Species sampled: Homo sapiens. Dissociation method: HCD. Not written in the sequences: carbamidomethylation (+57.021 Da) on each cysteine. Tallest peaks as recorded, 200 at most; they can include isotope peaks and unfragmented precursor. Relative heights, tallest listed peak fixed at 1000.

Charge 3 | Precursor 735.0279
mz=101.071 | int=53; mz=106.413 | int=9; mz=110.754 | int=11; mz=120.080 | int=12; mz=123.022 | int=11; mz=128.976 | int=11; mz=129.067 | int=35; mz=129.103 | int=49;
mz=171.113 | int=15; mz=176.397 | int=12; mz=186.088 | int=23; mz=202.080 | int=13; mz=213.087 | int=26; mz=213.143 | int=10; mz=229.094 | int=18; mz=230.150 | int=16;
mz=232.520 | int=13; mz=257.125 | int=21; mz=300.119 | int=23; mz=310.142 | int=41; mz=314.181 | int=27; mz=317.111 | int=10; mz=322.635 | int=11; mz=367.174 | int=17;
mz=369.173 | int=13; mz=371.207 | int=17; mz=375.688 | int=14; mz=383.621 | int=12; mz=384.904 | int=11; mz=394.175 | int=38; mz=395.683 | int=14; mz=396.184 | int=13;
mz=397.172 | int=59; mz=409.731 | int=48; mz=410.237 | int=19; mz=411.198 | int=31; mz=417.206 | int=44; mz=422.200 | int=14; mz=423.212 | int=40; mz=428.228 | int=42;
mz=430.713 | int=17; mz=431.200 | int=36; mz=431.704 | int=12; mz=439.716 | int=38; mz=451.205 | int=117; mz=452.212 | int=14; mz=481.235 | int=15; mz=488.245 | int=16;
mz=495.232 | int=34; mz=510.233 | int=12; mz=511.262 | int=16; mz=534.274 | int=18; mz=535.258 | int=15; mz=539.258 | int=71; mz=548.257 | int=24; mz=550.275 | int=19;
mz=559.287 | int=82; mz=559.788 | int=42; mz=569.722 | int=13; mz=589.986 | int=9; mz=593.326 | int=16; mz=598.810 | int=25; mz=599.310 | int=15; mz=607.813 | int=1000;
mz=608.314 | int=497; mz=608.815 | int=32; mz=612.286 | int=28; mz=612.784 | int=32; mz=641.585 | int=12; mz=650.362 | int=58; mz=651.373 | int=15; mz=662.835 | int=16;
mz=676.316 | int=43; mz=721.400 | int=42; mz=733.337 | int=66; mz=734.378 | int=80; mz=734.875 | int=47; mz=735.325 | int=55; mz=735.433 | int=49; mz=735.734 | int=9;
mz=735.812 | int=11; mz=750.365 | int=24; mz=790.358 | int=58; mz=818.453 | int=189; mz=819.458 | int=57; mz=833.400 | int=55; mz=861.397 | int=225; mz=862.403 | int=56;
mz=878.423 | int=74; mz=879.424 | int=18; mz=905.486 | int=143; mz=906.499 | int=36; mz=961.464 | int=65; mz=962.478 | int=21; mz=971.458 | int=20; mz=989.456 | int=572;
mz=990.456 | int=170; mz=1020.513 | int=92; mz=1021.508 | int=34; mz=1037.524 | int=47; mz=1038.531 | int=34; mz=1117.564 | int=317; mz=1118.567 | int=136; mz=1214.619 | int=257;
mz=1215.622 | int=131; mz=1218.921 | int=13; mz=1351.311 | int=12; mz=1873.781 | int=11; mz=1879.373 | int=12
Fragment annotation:
  101.071 a2
  120.080 immonium F
  129.067 b2
  186.088 b3
  213.087 PD internal
  257.125 b4
  300.119 PDS internal
  310.142 PPD internal
  367.174 b10²⁺
  395.683 b11²⁺
  396.184 b11²⁺ M+1
  397.172 PPDS internal
  409.731 y8²⁺
  410.237 y8²⁺ M+1
  411.198 PGAGGA internal
  422.200 b12-H2O²⁺
  423.212 a6
  431.200 b12²⁺
  431.704 b12²⁺ M+1
  451.205 b6
  452.212 b6 M+1
  495.232 b13²⁺
  548.257 b7
  550.275 y11-H2O²⁺
  559.287 y11²⁺
  559.788 y11²⁺ M+1
  598.810 y12-H2O²⁺
  599.310 y12-H2O²⁺ M+1
  607.813 y12²⁺
  608.314 y12²⁺ M+1
  608.815 y12²⁺ M+2
  650.362 y6
  662.835 y13-H2O²⁺
  676.316 b9
  721.400 y7
  733.337 b10
  790.358 b11
  818.453 y8
  819.458 y8 M+1
  833.400 a12
  861.397 b12
  862.403 b12 M+1
  905.486 y9
  961.464 a13
  989.456 b13
  990.456 b13 M+1
  1020.513 y10
  1021.508 y10 M+1
  1117.564 y11
  1118.567 y11 M+1
  1214.619 y12
  1215.622 y12 M+1
Suggested sequence: GAGAGHPGAGGAQPPDSPAGVRTAF
Reliability: confident
PTMs: none
Matched intensity: 80%
Bonds covered: 16 of 24
Source protein: Beta-1-syntrophin (SNTB1, Q13884)
Position in protein: 71-95
Stretches of unproven order: G1-A2, G5-H6, G8-A9, G20-F25